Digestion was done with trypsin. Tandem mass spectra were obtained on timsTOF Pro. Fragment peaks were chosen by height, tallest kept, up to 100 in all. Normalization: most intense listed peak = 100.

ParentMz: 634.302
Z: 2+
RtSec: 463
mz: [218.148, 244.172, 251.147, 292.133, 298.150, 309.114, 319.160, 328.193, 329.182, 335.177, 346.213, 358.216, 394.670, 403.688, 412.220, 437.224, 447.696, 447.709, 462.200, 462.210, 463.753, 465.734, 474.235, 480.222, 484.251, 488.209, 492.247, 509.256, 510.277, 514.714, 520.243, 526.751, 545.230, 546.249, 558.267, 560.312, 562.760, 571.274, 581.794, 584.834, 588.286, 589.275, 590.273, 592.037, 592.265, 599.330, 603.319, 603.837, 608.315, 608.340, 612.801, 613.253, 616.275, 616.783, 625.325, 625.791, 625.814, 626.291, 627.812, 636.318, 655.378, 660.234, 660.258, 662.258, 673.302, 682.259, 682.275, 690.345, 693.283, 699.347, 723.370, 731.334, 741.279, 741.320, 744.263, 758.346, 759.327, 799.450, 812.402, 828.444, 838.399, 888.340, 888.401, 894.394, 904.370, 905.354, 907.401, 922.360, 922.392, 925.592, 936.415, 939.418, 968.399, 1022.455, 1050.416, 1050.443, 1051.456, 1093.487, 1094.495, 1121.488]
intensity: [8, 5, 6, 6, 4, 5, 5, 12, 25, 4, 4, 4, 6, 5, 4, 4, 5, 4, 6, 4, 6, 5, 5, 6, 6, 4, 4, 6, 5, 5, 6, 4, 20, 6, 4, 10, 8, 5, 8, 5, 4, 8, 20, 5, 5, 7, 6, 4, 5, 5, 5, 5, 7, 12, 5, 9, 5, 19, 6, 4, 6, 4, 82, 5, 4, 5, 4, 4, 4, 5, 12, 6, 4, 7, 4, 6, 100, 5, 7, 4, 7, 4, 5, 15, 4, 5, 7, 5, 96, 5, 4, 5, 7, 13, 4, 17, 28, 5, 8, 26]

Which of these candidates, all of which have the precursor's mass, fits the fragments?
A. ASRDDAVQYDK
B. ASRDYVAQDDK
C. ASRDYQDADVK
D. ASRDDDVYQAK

Candidate D. The b and y ions that match come to 5 for A, 2 for B, 3 for C and 11 for D.

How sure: firm, 99%
Marked peaks: {"b7": 759.327, "b8": 922.392, "b6": 660.258, "b10": 1121.488, "y3-NH3": 329.182, "b5": 545.230, "y10-NH3 2+": 590.273, "b9": 1050.443, "a8": 894.394, "a9": 1022.455, "y6": 723.370, "prec-NH3 2+": 625.791, "y2": 218.148, "b7-H2O": 741.320, "y7": 838.399, "a7": 731.334, "y9-H2O 2+": 546.249, "y5": 608.340, "a10": 1093.487, "b8-NH3": 905.354, "b3-NH3": 298.150, "y3": 346.213, "b8-H2O": 904.370, "y4-NH3": 492.247}